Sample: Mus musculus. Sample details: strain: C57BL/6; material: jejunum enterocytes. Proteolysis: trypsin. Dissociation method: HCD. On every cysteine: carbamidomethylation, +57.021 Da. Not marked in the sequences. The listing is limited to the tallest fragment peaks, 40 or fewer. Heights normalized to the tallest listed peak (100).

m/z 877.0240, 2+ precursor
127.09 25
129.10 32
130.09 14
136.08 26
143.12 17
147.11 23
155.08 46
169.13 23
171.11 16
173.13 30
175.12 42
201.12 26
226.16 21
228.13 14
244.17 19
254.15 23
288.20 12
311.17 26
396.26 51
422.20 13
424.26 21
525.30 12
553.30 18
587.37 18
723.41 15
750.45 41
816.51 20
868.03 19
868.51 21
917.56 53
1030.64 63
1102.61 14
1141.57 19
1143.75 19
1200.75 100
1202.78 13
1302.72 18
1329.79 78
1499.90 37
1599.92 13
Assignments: 127.09 (a2), 143.12 (int GL-CO), 155.08 (b2), 171.11 (int GL), 175.12 (y1), 226.16 (a3), 254.15 (b3), 288.20 (y2), 311.17 (b4), 396.26 (a5), 424.26 (b5), 525.30 (a6), 553.30 (b6), 587.37 (y4), 723.41 (b8), 750.45 (y13++), 816.51 (y6), 868.51 (prec-NH3++), 917.56 (y7), 1030.64 (y8), 1200.75 (y10), 1329.79 (y11), 1499.90 (y13)
Sequence: GPVGLEGLLTTKWLLR
Estimated confidence: 99%
Molecular formula: C82H137N21O21
Precursor mass error: +2.1 ppm
Explained intensity: 70%
Bond coverage: 11 of 15
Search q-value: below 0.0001
Protein: Delta-1-pyrroline-5-carboxylate synthase (Aldh18a1, Q9Z110)
Neutral mass: 1752.033 Da
Order not fixed by the main ion series: G1-P2, G7-L8, T11-K12, W13-L14